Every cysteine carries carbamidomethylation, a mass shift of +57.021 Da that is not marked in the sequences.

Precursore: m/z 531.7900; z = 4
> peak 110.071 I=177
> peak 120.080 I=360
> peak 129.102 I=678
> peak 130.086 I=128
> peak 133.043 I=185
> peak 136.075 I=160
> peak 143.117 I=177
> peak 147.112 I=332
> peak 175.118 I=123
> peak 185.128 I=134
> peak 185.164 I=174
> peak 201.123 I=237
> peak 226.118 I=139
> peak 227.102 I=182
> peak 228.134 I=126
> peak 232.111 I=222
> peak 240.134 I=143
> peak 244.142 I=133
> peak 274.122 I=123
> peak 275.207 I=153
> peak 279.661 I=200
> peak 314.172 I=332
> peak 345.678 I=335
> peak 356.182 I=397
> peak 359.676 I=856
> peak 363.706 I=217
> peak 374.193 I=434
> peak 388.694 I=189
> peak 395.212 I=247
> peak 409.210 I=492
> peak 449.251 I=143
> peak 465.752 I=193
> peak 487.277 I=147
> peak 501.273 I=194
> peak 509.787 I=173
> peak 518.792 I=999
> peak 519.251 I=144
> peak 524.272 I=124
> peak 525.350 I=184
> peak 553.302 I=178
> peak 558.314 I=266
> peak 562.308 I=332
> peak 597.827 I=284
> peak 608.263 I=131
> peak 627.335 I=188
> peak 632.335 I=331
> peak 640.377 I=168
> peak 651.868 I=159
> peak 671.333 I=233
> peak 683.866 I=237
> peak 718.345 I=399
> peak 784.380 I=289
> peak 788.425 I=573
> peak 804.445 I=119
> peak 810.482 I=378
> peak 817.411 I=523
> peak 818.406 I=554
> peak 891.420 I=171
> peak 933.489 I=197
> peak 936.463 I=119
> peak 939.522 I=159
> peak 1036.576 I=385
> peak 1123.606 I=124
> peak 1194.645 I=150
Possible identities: {"HVHIACVIASPEGIDHIKK": "99%"}
Modified residues: only the fixed ones
Formula: C94H154N28O26S
Calculated monoisotopic mass: 2123.1310 Da
Precursor mass error: -0.0 ppm
Share of listed intensity explained: 58%
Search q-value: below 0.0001
Measured neutral mass: 2123.131 Da
Order not fixed by the main ion series: H1-H3, G13-I14, H16-I17
Peak annotations: imm H at 110.071, y1-H2O+ at 129.102, y1-NH3+ at 130.086, imm C(cam) at 133.043, y1+ at 147.112, internal IA at 185.128, internal PE at 227.102, b4++ at 244.142, y2+ at 275.207, b5++ at 279.661, b3-H2O+ at 356.182, b6++ at 359.676, b3+ at 374.193, b7++ at 409.210, b8++ at 465.752, b4+ at 487.277, b9++ at 501.273, y9-H2O++ at 509.787, y9++ at 518.792, y4+ at 525.350, y10-H2O++ at 553.302, b5+ at 558.314, y10++ at 562.308, y11++ at 597.827, y5+ at 640.377, b6+ at 718.345, y7+ at 810.482, b7+ at 817.411, y8+ at 939.522, y9+ at 1036.576, y10+ at 1123.606, y11+ at 1194.645

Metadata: Species sampled: Prevotella intermedia ATCC 25611 = DSM 20706. Experimental condition: strain: ATCC 25611; medium: brain-heart infusion and tryptic soy broth with hemin, vitamin K and cysteine; time: 24 h growth. enzyme=trypsin. Note that the instrument was Orbitrap Fusion Lumos.